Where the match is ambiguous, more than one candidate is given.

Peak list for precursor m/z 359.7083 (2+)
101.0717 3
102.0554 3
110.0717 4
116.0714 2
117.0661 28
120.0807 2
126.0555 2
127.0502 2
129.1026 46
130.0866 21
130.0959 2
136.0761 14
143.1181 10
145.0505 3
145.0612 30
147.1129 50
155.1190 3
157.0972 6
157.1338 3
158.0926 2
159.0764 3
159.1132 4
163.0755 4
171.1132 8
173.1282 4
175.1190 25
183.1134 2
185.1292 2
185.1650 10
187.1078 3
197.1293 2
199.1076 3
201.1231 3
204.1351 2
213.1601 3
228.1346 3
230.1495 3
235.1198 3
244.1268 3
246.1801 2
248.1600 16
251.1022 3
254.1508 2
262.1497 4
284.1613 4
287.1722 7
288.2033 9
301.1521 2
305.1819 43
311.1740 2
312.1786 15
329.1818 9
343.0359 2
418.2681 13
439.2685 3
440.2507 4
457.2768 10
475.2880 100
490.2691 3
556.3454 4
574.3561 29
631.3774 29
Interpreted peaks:
147.1129  y1
248.1600  y2
305.1819  y3
418.2681  y4
475.2880  y5
574.3561  y6
631.3774  y7
145.0612  b2
244.1268  b3
301.1521  b4
129.1026  y1-H2O
130.0866  y1-NH3
230.1495  y2-H2O
287.1722  y3-H2O
201.1231  y4-NH3 2+
457.2768  y5-H2O
556.3454  y6-H2O
127.0502  b2-H2O
117.0661  a2
143.1181  int GL-CO
157.0972  int GV
159.0764  int GT
171.1132  int GL
228.1346  int GLG
329.1818  int GLGT
Suggested sequence: SGVGLGTK [near certain]
Modified residues: none | Formula: C30H55N9O11 | Precursor mass error: -0.1 ppm | Intensity explained: 74% | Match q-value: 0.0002 | Protein's organism: Homo sapiens | Observed mass: 717.402 Da | Residues whose order the peaks leave open: none

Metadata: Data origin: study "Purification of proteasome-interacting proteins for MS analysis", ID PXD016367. The sample was sourced from Homo sapiens. Formaldehyde cross-linking, lysis with bortezomib, anti-FLAG agarose pull-down, 3xFLAG peptide elution, decrosslinking in LDS buffer, short SDS-PAGE, in-gel trypsin digestion, LC-MS/MS on Q Exactive. Sample details: strain: HCT116; material: cells; genotype: PSMD6-EGFP-3xFLAG knock-in (homozygous); treatment: formaldehyde cross-linking 0.2%; extract: anti-FLAG pull-down, FLAG peptide elution. Proteins were subjected to digestion with trypsin. Instrument = Q Exactive; fragmentation = HCD.